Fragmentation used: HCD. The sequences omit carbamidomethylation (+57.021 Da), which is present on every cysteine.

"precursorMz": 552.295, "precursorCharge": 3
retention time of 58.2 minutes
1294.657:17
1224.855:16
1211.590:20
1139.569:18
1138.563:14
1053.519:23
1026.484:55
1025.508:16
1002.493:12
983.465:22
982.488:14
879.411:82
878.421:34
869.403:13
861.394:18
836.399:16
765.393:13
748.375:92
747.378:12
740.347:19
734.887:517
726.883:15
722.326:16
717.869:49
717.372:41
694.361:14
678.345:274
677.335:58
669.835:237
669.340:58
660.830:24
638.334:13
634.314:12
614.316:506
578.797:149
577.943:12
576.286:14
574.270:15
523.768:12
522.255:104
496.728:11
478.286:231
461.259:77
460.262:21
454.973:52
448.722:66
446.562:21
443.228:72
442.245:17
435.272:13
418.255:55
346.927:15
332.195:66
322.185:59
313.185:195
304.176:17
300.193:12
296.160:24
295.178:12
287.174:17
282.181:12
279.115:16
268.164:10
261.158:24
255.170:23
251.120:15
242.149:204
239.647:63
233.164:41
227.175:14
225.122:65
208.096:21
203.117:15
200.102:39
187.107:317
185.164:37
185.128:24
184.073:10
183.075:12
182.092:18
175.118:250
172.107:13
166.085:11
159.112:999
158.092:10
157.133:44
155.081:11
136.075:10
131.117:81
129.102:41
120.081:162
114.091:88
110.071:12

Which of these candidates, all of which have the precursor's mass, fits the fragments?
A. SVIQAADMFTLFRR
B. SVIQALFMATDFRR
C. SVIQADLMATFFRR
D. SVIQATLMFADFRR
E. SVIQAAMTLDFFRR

Option B: SVIQALFMATDFRR.

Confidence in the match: 0.99
Fragment ions: F immonium = 120.081, internal-AL-CO = 157.133, y1-NH3 = 158.092, a2 = 159.112, internal-QA-CO = 172.107, y1 = 175.118, internal-AL = 185.128, b2 = 187.107, internal-QA = 200.102, internal-LF-CO = 233.164, y3²⁺ = 239.647, internal-IQ = 242.149, internal-FM-CO = 251.120, internal-LF = 261.158, internal-FM = 279.115, b3-H2O = 282.181, b3 = 300.193, internal-FR = 304.176, internal-IQA = 313.185, internal-ALF = 332.195, y7²⁺ = 448.722, y3-NH3 = 461.259, y3 = 478.286, y8²⁺ = 522.255, y4-NH3 = 576.286, y9²⁺ = 578.797, y10²⁺ = 614.316, y11-H2O²⁺ = 669.340, y11-NH3²⁺ = 669.835, y5-NH3 = 677.335, y11²⁺ = 678.345, y5 = 694.361, y12²⁺ = 734.887, y6-NH3 = 748.375, y6 = 765.393, y7-H2O = 878.421, y7-NH3 = 879.411, y8-NH3 = 1026.484, y9-NH3 = 1139.569